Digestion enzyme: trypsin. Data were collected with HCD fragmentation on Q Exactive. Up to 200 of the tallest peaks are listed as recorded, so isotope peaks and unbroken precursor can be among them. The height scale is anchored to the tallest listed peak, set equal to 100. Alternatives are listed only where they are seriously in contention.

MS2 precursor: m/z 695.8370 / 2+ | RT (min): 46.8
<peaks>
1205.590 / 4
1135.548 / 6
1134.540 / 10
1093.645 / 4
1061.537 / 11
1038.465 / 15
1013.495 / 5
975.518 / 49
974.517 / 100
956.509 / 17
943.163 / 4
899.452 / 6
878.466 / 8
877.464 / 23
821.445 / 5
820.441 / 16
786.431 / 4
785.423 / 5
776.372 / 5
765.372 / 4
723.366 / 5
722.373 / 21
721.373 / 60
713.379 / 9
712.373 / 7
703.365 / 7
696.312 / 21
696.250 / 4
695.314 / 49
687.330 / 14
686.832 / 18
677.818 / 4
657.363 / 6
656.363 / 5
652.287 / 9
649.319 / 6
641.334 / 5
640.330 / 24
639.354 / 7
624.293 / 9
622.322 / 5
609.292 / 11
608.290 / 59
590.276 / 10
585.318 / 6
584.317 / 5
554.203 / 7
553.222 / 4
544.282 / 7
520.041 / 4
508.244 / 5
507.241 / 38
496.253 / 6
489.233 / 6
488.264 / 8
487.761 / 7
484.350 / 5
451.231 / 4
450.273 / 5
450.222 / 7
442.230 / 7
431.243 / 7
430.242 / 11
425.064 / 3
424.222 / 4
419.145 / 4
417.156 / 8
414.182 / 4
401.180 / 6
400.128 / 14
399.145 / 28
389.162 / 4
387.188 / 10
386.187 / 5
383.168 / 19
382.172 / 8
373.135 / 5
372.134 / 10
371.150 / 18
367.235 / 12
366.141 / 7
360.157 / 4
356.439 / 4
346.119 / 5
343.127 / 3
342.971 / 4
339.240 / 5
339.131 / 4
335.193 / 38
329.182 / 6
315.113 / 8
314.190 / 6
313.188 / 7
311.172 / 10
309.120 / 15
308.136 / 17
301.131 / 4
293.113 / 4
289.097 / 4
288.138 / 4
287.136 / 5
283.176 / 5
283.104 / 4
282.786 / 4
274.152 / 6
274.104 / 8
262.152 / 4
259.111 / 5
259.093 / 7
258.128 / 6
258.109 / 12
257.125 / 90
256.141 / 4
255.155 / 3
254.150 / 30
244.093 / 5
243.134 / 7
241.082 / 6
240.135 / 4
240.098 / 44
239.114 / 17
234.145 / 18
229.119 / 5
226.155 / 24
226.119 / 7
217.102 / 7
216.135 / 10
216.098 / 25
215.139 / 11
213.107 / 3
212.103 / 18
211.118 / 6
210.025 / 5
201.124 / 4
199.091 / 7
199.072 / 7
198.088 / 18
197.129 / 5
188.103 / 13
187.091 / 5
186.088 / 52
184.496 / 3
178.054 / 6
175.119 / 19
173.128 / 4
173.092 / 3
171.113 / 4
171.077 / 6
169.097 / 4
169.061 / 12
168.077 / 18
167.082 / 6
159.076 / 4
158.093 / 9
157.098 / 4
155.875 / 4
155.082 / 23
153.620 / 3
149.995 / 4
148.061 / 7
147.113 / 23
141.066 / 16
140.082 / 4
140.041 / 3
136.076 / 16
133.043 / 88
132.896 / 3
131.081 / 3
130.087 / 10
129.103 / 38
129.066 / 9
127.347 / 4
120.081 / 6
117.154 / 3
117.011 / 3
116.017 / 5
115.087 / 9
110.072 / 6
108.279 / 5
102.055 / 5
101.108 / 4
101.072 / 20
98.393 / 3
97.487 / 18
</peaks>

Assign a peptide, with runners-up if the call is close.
{"QGAC[+57.0215]PGVLTGDTSK": "99%"}

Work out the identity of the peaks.
974.517 = y10 | 257.125 = b3 | 133.043 = C(cam) immonium | 721.373 = y7 | 608.290 = y6 | 186.088 = b2 | 975.518 = y10 M+1 | 240.098 = b3-17 | 129.103 = y1-18 | 507.241 = y5 | 335.193 = y3 | 254.150 = int PGV | 399.145 = b4-18 | 877.464 = y9 | 147.113 = y1 | 155.082 = int PG | 722.373 = y7 M+1 | 101.072 = a1 | 686.832 = parent-18^2 | 168.077 = b2-18 | 234.145 = y2 | 956.509 = y10-18 | 239.114 = b3-18 | 820.441 = y8 | 141.066 = int TG-18 | 1038.465 = b11-18 | 687.330 = parent-18^2 M+1 | 400.128 = b4-17 | 367.235 = int PGVL | 169.061 = b2-17 | 609.292 = y6 M+1 | 215.139 = int LT | 130.087 = y1-17 | 590.276 = y6-18 | 216.135 = y2-18 | 1134.540 = y11 | 387.188 = int LTGD | 158.093 = a2 | 652.287 = b7-18 | 129.066 = int GA | 274.104 = int TGD | 878.466 = y9 M+1 | 315.113 = int C[+57.0215]PG | 488.264 = y10^2 M+1 | 417.156 = b4 | 554.203 = b6-17 | 703.365 = y7-18 | 450.222 = y4 | 487.761 = y10^2 | 258.128 = b3 M+1 | 489.233 = y5-18 | 1135.548 = y11 M+1 | 197.129 = int LT-18 | 508.244 = y5 M+1 | 821.445 = y8 M+1 | 187.091 = b2 M+1 | 1205.590 = y12 | 101.108 = K immonium | 765.372 = b8-18 | 553.222 = b6-18 | 289.097 = int GAC[+57.0215] | 389.162 = a4 | 159.076 = int TG | 414.182 = int C[+57.0215]PGV | 157.098 = int GV | 255.155 = int PGV M+1 | 131.081 = int TG-28

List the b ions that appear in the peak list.
b2, b3 and b4.

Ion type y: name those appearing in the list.
y1, y2, y3, y4, y5, y6, y7, y8, y9, y10, y11 and y12.